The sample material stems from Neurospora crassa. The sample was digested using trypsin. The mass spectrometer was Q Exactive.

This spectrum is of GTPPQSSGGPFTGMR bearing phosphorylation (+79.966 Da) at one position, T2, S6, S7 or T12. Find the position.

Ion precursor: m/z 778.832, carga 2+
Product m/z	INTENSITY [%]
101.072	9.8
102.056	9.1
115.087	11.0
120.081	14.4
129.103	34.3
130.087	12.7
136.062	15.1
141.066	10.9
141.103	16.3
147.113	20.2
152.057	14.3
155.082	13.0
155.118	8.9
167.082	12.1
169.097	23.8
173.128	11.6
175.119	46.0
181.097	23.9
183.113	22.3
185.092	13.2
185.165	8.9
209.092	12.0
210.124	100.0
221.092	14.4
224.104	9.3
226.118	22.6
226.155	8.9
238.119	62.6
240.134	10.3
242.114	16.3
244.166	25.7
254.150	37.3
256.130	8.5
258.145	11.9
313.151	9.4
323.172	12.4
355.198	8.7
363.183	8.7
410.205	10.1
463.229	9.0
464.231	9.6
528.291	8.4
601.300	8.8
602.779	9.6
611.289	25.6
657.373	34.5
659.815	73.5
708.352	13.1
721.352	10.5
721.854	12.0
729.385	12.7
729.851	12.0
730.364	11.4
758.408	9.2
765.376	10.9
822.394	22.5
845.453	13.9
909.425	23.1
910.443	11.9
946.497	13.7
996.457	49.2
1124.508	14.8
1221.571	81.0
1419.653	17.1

The observation of y13^2 at 659.815, y10 at 996.457 and y12 at 1221.571 is consistent with T2 and inconsistent with S6. Modification at T2 explains y13^2 at 659.815, y10 at 996.457 and y12 at 1221.571; modification at S7 does not. It is T2, and not T12, that fits y13^2 at 659.815, y9 at 909.425 and y12 at 1221.571. Site: T2. Peptide: GT[+79.9663]PPQSSGGPFTGMR.

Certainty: 99%
Assigned peaks:
y1: 175.119
y3: 363.183
y4: 464.231
y6: 708.352
y7: 765.376
y8: 822.394
y9: 909.425
y10: 996.457
y11: 1124.508
y12: 1221.571
y13^2: 659.815
y12-NH3^2: 602.779
b2-H3PO4: 141.066
b3-H3PO4: 238.119
b5-H3PO4: 463.229
precursor-H3PO4^2: 729.851
int(PQS): 313.151
int(PPQ): 323.172
int(PPQS): 410.205
Q immonium: 101.072
F immonium: 120.081